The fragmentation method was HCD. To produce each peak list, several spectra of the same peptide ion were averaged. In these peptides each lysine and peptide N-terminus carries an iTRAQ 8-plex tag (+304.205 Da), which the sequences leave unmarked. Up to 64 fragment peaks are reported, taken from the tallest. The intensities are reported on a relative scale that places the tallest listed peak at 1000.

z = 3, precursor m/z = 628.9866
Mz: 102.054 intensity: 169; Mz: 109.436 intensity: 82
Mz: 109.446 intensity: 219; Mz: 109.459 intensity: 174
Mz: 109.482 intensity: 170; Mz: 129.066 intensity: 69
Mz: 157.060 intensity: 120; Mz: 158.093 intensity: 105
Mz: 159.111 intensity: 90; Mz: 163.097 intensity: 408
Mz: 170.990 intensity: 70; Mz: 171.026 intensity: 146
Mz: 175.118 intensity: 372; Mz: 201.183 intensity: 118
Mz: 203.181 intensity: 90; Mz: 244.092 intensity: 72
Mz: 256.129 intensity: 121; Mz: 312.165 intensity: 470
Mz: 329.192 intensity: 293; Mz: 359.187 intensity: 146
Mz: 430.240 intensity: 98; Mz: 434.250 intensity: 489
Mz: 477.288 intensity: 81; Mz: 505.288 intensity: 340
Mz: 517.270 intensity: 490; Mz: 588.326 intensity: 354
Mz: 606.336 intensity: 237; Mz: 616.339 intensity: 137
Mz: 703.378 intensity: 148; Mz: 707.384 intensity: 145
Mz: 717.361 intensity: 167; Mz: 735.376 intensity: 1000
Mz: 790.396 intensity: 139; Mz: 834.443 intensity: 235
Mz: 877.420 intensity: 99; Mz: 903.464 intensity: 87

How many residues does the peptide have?
Residues: 16.

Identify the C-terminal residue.
Arginine, i.e. R.

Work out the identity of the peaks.
Imm-E	102.054
y1-NH3	158.093
y1	175.118
int(TPG)	256.129
y3-NH3	312.165
y3	329.192
y4	430.240
b1	434.250
a2	477.288
b2	505.288
y5	517.270
b3-H2O	588.326
b3	606.336
y6	616.339
y7	703.378
a4	707.384
b4-H2O	717.361
b4	735.376
y8	790.396
b5	834.443
y9	877.420
b6-H2O	903.464

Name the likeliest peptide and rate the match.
{"EATEVSSSSSVSTPGR": "confident, 99%"}

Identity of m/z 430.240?
m/z 430.240 is due to y4, that is, the last 4 residues (TPGR), charge 1+.

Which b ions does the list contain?
b1, b2, b3, b4 and b5.

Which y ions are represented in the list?
y1, y3, y4, y5, y6, y7, y8 and y9.